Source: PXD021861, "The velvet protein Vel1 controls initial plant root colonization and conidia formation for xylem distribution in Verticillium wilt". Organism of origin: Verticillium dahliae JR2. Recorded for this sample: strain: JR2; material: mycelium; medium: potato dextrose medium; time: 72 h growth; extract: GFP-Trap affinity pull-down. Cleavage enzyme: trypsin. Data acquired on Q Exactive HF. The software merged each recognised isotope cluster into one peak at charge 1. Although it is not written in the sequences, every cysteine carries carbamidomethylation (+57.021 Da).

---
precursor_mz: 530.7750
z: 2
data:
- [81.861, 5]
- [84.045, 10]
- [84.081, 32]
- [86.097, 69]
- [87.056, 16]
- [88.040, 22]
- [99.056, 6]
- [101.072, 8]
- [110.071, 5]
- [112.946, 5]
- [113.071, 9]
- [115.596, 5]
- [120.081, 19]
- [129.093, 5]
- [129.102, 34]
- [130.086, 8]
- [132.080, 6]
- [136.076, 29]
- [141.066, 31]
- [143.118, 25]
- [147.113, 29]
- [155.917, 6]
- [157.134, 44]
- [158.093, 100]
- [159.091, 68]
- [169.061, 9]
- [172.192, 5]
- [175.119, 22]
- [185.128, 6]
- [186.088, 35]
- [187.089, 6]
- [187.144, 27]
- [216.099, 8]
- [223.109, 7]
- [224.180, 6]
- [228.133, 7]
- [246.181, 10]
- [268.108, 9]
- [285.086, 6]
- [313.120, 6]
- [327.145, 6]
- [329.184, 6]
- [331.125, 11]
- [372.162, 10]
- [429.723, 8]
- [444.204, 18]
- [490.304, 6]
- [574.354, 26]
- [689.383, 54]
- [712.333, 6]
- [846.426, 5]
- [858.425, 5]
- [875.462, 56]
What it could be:
1. NAWDTNLVK (confidence 0.99)
Modified residues: none; Calculated monoisotopic mass: 1059.5349 Da; Matched intensity: 64%; Observed mass: 1059.535 Da
Peak labels:
147.113,y1
246.181,y2
574.354,y5
689.383,y6
875.462,y7
186.088,b2
372.162,b3
129.102,y1-18
130.086,y1-17
429.723,y7-17^2+
169.061,b2-17
87.056,a1
158.093,a2
216.099,internal-TN
228.133,internal-NL
329.184,internal-TNL
331.125,internal-DTN
84.081,immonium K-17
86.097,immonium L/I
88.040,immonium D
159.091,immonium W
187.089,b2 13C